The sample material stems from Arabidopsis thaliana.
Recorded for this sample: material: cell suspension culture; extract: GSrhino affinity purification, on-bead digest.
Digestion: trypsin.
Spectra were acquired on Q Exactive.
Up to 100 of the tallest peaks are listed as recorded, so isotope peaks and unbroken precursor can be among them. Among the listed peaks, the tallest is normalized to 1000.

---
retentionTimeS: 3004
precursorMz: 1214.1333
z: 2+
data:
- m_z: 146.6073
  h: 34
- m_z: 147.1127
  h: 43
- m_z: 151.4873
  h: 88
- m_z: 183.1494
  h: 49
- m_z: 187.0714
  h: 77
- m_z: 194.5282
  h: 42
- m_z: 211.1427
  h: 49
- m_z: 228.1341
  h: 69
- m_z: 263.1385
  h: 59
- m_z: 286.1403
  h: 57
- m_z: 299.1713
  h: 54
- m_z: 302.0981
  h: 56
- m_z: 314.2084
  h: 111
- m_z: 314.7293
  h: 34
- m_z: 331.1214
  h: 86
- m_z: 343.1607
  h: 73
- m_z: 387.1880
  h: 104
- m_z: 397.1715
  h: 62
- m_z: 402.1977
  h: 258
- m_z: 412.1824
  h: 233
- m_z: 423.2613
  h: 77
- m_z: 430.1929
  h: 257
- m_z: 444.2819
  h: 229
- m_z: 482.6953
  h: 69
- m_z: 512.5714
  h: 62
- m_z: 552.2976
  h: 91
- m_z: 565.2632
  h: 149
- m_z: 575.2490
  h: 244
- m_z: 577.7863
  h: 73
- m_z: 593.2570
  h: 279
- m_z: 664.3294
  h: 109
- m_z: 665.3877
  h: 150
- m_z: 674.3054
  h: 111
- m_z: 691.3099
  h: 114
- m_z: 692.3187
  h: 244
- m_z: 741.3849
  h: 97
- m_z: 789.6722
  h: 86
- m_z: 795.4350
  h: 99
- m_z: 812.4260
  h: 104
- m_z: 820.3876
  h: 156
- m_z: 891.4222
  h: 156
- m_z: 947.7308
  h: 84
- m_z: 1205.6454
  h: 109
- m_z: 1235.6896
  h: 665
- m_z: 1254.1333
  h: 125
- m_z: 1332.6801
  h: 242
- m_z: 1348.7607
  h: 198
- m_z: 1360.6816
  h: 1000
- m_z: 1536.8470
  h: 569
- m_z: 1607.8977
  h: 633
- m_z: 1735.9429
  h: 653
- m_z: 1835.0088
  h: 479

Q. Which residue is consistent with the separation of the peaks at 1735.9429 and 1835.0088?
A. The spacing of 99.0659 matches valine (V), whose residue mass is 99.0684.

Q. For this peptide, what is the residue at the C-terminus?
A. Lysine, written K.

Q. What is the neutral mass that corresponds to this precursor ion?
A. Taking the proton mass 1.00728 off the m/z and then multiplying by 2 gives 2426.252 Da.

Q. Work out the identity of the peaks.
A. y(1) = 147.1127; y(3) = 423.2613; y(4) = 552.2976; y(5) = 665.3877; y(11) = 1235.6896; y(12) = 1348.7607; y(14) = 1536.8470; y(15) = 1607.8977; y(16) = 1735.9429; y(17) = 1835.0088; b(4) = 331.1214; b(5) = 430.1929; b(6) = 593.2570; b(7) = 692.3187; b(8) = 820.3876; b(9) = 891.4222; y(15)-18^2+ = 795.4350; b(5)-18 = 412.1824; b(6)-18 = 575.2490; b(7)-18 = 674.3054; a(5) = 402.1977; a(6) = 565.2632; a(7) = 664.3294; internal GE = 187.0714; internal VQ = 228.1341; internal VY = 263.1385; internal EGV = 286.1403; internal VQA = 299.1713; internal GEGV = 343.1607; internal GSLE = 387.1880

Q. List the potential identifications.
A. SGEGVYVQASTLGSLEALLEYLK
P(correct): 99%

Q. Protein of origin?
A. Eukaryotic translation initiation factor 5B (AT9943_LOCUS5686, A0A7G2E3E1), residues 1049 to 1071 (other genes whose proteins hold it: 6).

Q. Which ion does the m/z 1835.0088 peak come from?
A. The ion y(17) gives the peak at m/z 1835.0088; it corresponds to the last 17 residues (VQASTLGSLEALLEYLK), charge 1+.

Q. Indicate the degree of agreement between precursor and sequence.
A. The m/z calculates to 1214.1363, so the error is -2.5 ppm.